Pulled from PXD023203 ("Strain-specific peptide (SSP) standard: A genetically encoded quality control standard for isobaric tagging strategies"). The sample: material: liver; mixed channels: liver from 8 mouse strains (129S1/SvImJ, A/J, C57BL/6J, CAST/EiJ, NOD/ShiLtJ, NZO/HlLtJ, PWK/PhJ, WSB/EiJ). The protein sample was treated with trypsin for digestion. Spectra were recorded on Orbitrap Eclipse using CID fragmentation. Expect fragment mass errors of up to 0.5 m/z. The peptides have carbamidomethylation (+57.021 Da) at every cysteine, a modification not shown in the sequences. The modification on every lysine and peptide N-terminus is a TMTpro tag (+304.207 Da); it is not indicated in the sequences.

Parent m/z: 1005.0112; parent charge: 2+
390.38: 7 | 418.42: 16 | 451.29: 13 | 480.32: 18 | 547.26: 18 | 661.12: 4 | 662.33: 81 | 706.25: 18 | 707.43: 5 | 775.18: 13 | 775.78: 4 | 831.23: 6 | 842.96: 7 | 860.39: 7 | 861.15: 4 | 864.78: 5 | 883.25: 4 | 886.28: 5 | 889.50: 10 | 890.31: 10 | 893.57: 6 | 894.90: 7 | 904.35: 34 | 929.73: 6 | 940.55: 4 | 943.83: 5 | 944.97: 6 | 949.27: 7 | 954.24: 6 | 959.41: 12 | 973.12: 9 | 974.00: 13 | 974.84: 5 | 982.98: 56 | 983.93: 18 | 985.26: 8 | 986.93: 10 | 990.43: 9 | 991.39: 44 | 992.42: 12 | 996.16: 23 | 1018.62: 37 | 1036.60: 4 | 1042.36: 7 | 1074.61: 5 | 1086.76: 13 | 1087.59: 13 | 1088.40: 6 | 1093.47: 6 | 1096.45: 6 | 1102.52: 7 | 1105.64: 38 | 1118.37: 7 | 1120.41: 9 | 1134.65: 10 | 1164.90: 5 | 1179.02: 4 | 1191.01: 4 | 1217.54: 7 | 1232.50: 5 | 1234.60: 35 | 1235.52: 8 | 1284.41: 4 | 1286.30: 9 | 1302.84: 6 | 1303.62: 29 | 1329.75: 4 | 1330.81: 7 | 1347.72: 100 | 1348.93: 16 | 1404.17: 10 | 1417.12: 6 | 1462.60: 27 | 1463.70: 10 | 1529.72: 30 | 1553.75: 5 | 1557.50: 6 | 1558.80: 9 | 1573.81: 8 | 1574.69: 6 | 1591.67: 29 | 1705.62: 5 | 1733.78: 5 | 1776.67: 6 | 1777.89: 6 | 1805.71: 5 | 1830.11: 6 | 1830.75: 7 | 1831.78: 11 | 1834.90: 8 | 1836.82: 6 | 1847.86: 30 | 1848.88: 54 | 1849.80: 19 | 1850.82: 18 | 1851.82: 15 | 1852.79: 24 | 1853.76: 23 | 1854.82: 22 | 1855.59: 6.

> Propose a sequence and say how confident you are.
1. LEDINESPTPEGFTR - 0.99

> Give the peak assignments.
a1 390.38, b1 418.42, y4 480.32, b2 547.26, b3 662.33, y6 706.25, y6 isotope 707.43, b4 775.18, y8-H2O 886.28, b5 889.50, y8 904.35, a6 990.43, y9 991.39, y9 isotope 992.42, p-H2O++ 996.16, b6 1018.62, b7-H2O 1087.59, y10-H2O 1102.52, b7 1105.64, y10 1120.41, y11-NH3 1217.54, y11 1234.60, y11 isotope 1235.52, b9 1303.62, y12 1347.72, y13 1462.60, y13 isotope 1463.70, b11 1529.72, a12 1558.80, y14-H2O 1573.81, y14 1591.67, b13 1733.78, b14 1834.90

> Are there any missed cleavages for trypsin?
No missed cleavages.

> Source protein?
Cytochrome P450 2A12 (Cyp2a12, P56593), residues 466 to 480.